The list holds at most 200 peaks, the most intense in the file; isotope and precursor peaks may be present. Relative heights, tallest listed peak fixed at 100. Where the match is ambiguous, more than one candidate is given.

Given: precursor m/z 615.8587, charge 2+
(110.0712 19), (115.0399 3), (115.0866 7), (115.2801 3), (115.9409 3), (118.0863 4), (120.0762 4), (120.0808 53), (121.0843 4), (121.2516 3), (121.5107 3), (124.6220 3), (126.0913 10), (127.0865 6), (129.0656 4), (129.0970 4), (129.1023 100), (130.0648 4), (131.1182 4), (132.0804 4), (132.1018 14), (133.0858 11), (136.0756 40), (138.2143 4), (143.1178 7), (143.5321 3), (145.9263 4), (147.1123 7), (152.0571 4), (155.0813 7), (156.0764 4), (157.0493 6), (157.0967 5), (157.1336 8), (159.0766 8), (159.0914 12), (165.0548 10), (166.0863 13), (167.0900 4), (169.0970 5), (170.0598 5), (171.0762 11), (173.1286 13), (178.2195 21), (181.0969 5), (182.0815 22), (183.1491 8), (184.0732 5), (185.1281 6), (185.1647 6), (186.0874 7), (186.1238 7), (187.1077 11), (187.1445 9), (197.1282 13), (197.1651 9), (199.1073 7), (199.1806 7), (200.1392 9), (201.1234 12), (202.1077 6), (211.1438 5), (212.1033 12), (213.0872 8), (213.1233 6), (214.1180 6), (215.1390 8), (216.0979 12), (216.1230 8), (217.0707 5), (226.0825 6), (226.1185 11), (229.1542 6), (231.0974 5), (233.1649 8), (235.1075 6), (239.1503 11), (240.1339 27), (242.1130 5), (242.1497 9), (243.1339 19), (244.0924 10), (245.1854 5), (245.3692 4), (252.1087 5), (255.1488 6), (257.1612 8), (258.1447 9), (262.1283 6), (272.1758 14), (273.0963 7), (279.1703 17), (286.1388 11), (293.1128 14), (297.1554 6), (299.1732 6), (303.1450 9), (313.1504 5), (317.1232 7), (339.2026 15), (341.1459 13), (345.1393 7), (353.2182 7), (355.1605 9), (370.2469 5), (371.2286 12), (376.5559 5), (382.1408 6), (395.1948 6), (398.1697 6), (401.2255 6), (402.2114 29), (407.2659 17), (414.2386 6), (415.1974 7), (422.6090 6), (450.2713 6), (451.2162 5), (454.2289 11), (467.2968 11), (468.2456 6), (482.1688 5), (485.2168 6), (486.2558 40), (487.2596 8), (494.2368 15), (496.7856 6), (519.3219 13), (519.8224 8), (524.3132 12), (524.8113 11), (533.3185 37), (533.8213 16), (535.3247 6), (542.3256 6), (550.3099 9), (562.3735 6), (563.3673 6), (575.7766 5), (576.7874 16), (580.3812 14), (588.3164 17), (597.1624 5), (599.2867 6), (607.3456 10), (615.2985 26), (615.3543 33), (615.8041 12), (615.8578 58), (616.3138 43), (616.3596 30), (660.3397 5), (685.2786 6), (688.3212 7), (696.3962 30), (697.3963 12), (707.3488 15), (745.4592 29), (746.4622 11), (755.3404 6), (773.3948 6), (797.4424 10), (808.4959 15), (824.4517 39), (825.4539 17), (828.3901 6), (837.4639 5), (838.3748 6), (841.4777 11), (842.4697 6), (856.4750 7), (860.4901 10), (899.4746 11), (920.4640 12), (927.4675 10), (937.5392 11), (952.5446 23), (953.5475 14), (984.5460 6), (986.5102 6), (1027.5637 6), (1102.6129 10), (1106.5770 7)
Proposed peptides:
  KELDPIQKLF | 99%
Modifications: none | Formula: C58H95N13O16 | Calculated mass: 1229.7020 Da | Precursor error: +0.7 ppm | Matched intensity: 32% | Cleavages seen: 8 of 9 | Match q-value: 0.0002 | Source protein: ATP synthase peripheral stalk subunit F6, mitochondrial (ATP5PF, P18859) | Protein positions: 34-43 | Species: Homo sapiens | Order taken from the database: P5-I6
Matched peaks:
120.0808  immonium F
121.0843  immonium F isotope
166.0863  y1
167.0900  y1 isotope
240.1339  b2-H2O
258.1447  b2
279.1703  y2
339.2026  int(PIQ)
353.2182  b3-H2O
370.2469  int(IQK)
371.2286  b3
407.2659  y3
454.2289  int(DPIQ)
467.2968  int(PIQK)
468.2456  b4-H2O
486.2558  b4
487.2596  b4 isotope
524.3132  b9-H2O(2+)
524.8113  b9-H2O(2+) isotope
533.3185  b9(2+)
533.8213  b9(2+) isotope
535.3247  y4
580.3812  int(PIQKL)
607.3456  precursor-NH3(2+)
615.8578  precursor(2+)
616.3596  precursor(2+) isotope
696.3962  b6
697.3963  b6 isotope
745.4592  y6
746.4622  y6 isotope
824.4517  b7
825.4539  b7 isotope
842.4697  y7-H2O
860.4901  y7
952.5446  b8
953.5475  b8 isotope
1102.6129  y9

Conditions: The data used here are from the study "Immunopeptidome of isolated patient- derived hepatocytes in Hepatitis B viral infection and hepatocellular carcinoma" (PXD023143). In terms of species, the sample is from Homo sapiens. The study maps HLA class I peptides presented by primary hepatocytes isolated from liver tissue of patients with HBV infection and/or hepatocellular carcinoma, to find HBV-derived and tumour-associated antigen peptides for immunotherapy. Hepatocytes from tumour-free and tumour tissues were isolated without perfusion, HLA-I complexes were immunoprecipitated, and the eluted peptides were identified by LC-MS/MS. Recorded for this sample: extract: HLA-I bound peptides (immunoprecipitation). The peptides were not produced by a protease digestion step. For these measurements the instrument was Orbitrap Fusion Lumos and fragmentation was done by HCD.